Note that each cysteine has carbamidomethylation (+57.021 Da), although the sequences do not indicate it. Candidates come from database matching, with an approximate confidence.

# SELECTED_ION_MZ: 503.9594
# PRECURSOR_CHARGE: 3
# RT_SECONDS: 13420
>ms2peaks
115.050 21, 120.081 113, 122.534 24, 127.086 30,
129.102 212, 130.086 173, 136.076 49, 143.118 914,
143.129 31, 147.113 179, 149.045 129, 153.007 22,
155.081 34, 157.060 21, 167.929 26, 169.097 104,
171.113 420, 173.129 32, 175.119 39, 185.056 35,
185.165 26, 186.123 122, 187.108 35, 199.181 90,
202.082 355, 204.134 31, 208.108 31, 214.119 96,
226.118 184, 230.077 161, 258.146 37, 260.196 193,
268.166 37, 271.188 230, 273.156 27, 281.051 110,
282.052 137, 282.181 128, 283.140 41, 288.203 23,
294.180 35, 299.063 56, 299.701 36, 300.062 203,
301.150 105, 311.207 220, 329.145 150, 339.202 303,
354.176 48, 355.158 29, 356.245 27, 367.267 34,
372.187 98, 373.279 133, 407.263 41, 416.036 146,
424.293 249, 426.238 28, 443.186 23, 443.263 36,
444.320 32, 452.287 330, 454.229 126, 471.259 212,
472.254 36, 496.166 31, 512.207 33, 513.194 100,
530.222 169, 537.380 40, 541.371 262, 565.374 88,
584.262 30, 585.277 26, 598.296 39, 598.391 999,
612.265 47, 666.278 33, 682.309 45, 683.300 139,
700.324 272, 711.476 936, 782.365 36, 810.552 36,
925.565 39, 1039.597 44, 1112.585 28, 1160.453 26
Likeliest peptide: AVSNVNDVIGPALIK - almost certain, 99%
Elemental formula: C67H116N18O21
Calculated monoisotopic mass: 1508.8562 Da
Mass error: +0.1 ppm
Share of listed intensity explained: 72%
Cleavages seen: 13 of 14
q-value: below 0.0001
From protein: Enolase (TRIADDRAFT_37880, B3RZY5)
Location: 69-83
Neutral mass: 1508.856 Da
Residues the ladder does not order: A1-V2
Explained peaks: y6 598.39, y7 711.48, a2 143.12, b2 171.11, internal SN 202.08, internal IGPA 339.20, b7 700.32, y5 541.37, y5^2 271.19, b5 471.26, y1-H2O 129.10, y2 260.20, internal GPA 226.12, y1 147.11, y1-NH3 130.09, internal ND 230.08, internal VND 329.15, b7-NH3 683.30, y3 373.28, internal PAL 282.18, b5-NH3 454.23, internal NV-CO 186.12, internal VSN 301.15, internal PA 169.10, b4 372.19, internal NV 214.12, b4-H2O 354.18, b7-H2O 682.31, y10 1039.60, internal VSN-H2O 283.14, y9 925.57, internal IGP 268.17, b3 258.15, y8 810.55, a5 443.26, y6^2 299.70, b8-NH3 782.37, internal VS 187.11, internal GP 155.08, y4 444.32, internal GP-CO 127.09, b4-NH3 355.16, y7^2 356.25, internal NVND 443.19

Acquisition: The sample was prepared from Trichoplax sp. H2. Sample details: material: whole animals. The peptides come from proteins digested with trypsin. Data were collected with HCD fragmentation on Q Exactive.